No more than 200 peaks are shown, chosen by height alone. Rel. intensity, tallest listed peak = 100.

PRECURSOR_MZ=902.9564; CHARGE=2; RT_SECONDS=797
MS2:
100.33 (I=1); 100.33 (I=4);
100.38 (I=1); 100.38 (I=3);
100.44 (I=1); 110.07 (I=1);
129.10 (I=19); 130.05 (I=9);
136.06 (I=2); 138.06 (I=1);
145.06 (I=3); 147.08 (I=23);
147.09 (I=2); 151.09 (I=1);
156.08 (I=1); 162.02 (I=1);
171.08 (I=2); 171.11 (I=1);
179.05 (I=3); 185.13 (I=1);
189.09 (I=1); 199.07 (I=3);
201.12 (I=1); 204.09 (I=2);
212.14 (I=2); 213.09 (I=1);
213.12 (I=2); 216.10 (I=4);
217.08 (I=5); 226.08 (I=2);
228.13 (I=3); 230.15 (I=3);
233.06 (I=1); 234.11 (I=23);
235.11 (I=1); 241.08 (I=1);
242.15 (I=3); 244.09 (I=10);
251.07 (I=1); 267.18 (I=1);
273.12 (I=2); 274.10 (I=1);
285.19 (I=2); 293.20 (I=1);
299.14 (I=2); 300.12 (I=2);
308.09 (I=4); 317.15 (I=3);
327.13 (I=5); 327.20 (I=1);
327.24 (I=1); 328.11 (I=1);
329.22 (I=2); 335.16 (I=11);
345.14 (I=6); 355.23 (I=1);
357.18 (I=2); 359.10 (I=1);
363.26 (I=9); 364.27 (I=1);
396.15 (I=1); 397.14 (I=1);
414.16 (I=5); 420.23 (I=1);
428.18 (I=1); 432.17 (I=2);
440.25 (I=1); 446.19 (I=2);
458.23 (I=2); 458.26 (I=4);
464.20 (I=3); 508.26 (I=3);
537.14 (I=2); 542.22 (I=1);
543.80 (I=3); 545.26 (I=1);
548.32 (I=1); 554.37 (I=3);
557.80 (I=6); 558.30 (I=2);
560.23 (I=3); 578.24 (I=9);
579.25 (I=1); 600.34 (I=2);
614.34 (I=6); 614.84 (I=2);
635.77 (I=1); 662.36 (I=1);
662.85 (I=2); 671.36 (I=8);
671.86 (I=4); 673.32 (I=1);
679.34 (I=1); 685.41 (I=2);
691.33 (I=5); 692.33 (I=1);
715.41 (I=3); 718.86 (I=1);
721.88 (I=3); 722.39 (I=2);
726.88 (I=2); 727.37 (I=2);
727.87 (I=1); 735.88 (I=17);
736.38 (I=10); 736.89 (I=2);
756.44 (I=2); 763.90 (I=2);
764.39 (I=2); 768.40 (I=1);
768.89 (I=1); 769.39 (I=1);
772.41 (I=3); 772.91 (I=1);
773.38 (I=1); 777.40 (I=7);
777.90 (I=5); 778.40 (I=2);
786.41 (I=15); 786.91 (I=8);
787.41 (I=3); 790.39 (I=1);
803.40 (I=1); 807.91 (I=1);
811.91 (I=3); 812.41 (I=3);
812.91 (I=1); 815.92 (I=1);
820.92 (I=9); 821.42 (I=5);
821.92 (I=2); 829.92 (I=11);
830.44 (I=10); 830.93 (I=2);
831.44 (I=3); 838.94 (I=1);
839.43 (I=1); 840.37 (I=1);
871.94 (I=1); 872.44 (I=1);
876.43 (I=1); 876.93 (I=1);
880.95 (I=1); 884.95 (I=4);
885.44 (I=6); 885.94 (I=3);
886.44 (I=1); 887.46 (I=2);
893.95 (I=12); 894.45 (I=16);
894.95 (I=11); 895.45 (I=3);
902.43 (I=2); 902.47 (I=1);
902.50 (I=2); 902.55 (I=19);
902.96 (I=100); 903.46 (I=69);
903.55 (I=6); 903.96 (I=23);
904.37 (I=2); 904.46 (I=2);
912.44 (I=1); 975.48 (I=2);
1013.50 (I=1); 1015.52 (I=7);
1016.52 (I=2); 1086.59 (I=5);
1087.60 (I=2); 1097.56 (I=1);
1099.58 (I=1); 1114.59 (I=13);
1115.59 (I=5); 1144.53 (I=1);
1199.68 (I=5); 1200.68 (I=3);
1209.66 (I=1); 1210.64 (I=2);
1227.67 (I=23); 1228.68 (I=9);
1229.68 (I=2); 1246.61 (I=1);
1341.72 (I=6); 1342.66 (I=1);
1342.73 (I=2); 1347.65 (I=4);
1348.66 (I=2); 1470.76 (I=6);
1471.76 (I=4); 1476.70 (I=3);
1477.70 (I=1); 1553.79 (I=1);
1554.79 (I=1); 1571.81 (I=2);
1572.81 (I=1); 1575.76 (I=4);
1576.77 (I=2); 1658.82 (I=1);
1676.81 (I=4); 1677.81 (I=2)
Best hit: KTVETRDGQVINETSQ
Est. probability: 0.99
Runners-up: none close
Mods: none | Chemical formula: C73H125N23O30 | Theoretical neutral mass: 1803.8963 Da | Mass error: +1.1 ppm | Taxon: Mus musculus | Observed mass: 1803.898 Da
Fragment ions: 130.05 y(1)-NH3; 147.08 y(1); 171.08 internal TS-H2O; 189.09 internal TS; 201.12 internal TV; 212.14 b(2)-H2O; 213.12 b(2)-NH3; 216.10 y(2)-H2O; 217.08 y(2)-NH3; 226.08 internal NE-H2O; 228.13 internal QV; 230.15 b(2); 234.11 y(2); 235.11 y(2) isotope; 244.09 internal NE; 317.15 y(3)-H2O; 327.13 internal NET-H2O; 327.20 internal VIN; 329.22 b(3); 335.16 y(3); 345.14 internal NET; 357.18 internal INE; 432.17 internal NETS; 440.25 b(4)-H2O; 446.19 y(4)-H2O; 458.23 internal INET; 458.26 b(4); 464.20 y(4); 508.26 b(9)++; 557.80 b(10)++; 558.30 b(10)++ isotope; 560.23 y(5)-H2O; 578.24 y(5); 579.25 y(5) isotope; 614.34 b(11)++; 614.84 b(11)++ isotope; 662.36 b(12)-H2O++; 662.85 b(12)-NH3++; 671.36 b(12)++; 671.86 b(12)++ isotope; 673.32 y(6)-H2O; 691.33 y(6); 692.33 y(6) isotope; 715.41 b(6); 726.88 b(13)-H2O++; 727.37 b(13)-NH3++; 727.87 b(13)-NH3++ isotope; 735.88 b(13)++; 736.38 b(13)++ isotope; 736.89 b(13)++ 2nd isotope; 777.40 b(14)-H2O++; 777.90 b(14)-H2O++ isotope; 778.40 b(14)-H2O++ 2nd isotope; 786.41 b(14)++; 786.91 b(14)++ isotope; 787.41 b(14)++ 2nd isotope; 790.39 y(7); 820.92 b(15)-H2O++; 821.42 b(15)-H2O++ isotope; 821.92 b(15)-H2O++ 2nd isotope; 829.92 b(15)++; 830.44 b(7); 831.44 b(7) isotope; 887.46 b(8); 893.95 precursor-H2O++; 894.45 precursor-NH3++; 894.95 precursor-NH3++ isotope; 895.45 precursor-NH3++ 2nd isotope; 902.96 precursor++; 903.46 precursor++ isotope; 903.96 precursor++ 2nd isotope; 904.46 precursor++ 3rd isotope; 975.48 y(9); 1015.52 b(9); 1016.52 b(9) isotope; 1086.59 a(10); 1087.60 a(10) isotope; 1097.56 b(10)-NH3; 1114.59 b(10); 1115.59 b(10) isotope; 1199.68 a(11); 1200.68 a(11) isotope; 1209.66 b(11)-H2O; 1210.64 b(11)-NH3; 1227.67 b(11); 1228.68 b(11) isotope; 1229.68 b(11) 2nd isotope; 1246.61 y(11); 1341.72 b(12); 1342.73 b(12) isotope; 1347.65 y(12); 1348.66 y(12) isotope; 1470.76 b(13); 1471.76 b(13) isotope; 1476.70 y(13); 1477.70 y(13) isotope; 1553.79 b(14)-H2O; 1554.79 b(14)-H2O isotope; 1571.81 b(14); 1572.81 b(14) isotope; 1575.76 y(14); 1576.77 y(14) isotope; 1658.82 b(15); 1676.81 y(15); 1677.81 y(15) isotope

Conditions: Taxonomy: Mus musculus. Sample details: material: liver; strain: C57BL/KS; genotype: Lepr db/+; health: lean control; time: age 15 weeks. No enzymatic digestion preceded the measurement of these peptides. Fragmentation | HCD.